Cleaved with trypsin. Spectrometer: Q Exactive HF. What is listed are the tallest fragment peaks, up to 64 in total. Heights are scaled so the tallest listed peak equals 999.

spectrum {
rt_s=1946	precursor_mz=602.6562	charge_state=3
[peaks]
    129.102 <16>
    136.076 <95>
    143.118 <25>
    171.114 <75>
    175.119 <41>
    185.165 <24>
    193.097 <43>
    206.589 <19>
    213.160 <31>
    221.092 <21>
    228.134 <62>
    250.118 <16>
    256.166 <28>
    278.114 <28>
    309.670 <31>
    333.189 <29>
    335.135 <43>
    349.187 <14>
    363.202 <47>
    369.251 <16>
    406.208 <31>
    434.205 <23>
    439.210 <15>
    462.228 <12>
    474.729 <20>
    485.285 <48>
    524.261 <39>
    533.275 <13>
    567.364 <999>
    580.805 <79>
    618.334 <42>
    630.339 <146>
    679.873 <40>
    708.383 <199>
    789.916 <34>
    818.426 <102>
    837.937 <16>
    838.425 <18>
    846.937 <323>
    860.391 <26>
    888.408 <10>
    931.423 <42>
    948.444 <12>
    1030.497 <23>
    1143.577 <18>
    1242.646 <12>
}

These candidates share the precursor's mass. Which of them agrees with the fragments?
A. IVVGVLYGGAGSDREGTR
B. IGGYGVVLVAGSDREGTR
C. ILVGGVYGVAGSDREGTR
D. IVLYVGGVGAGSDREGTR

B
A count of matched b and y ions gives 11 for A, 18 for B, 10 for C and 10 for D.

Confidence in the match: very strong, 99%
Fragment ions:
- y1, 175.119
- y3, 333.189
- y4, 462.228
- y5, 618.334
- y5²⁺, 309.670
- y8²⁺, 439.210
- y9, 948.444
- y9²⁺, 474.729
- y10²⁺, 524.261
- y11²⁺, 580.805
- y12²⁺, 630.339
- y13²⁺, 679.873
- y14²⁺, 708.383
- y15²⁺, 789.916
- y16²⁺, 818.426
- y17²⁺, 846.937
- b2, 171.114
- b3, 228.134
- y8-NH3, 860.391
- y9-NH3, 931.423
- y10-NH3, 1030.497
- y11-NH3, 1143.577
- y12-NH3, 1242.646
- y17-H2O²⁺, 837.937
- y17-NH3²⁺, 838.425
- a2, 143.118
- int. VL-CO, 185.165
- int. GY-CO, 193.097
- int. VL, 213.160
- int. GY, 221.092
- int. GVV, 256.166
- int. GGY, 278.114
- int. GGYG, 335.135
- int. GVVL, 369.251
- immonium Y, 136.076